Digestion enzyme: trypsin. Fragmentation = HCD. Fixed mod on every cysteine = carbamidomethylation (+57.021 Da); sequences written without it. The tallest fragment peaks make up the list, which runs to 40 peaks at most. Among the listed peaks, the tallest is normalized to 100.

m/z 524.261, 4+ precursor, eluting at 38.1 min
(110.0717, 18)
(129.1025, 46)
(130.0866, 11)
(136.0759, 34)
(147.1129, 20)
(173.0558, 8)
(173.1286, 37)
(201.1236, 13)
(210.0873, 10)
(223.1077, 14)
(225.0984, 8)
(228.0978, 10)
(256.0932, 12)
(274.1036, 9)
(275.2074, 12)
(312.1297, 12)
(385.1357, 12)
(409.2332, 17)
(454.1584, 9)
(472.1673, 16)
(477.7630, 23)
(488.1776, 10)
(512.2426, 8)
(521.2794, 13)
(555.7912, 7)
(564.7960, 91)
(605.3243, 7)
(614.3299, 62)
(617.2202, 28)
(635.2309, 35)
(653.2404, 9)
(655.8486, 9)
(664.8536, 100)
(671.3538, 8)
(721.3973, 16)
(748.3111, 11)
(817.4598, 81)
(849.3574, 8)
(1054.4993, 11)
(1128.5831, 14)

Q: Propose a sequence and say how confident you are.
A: DGTESYLTVSSHPNSLMKK (confident, 99%)

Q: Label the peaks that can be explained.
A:
immonium H: 110.07
y1-H2O: 129.10
y1-NH3: 130.09
immonium Y: 136.08
y1: 147.11
b2: 173.06
internal TV-CO: 173.13
internal TV: 201.12
internal SH: 225.10
b3-H2O: 256.09
b3: 274.10
y2: 275.21
internal SSH: 312.13
b4-H2O: 385.14
y7^2: 409.23
b5-H2O: 472.17
y8^2: 477.76
y9^2: 521.28
y10-H2O^2: 555.79
y10^2: 564.80
y11-H2O^2: 605.32
y11^2: 614.33
b6-H2O: 635.23
b6: 653.24
y12-H2O^2: 655.85
y12^2: 664.85
internal PNSLMK: 671.35
y13^2: 721.40
b7-H2O: 748.31
y7: 817.46
b8-H2O: 849.36
y10: 1128.58

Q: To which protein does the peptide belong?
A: Serine/threonine-protein kinase PLK1 (PLK1, P53350), residues 457 to 475.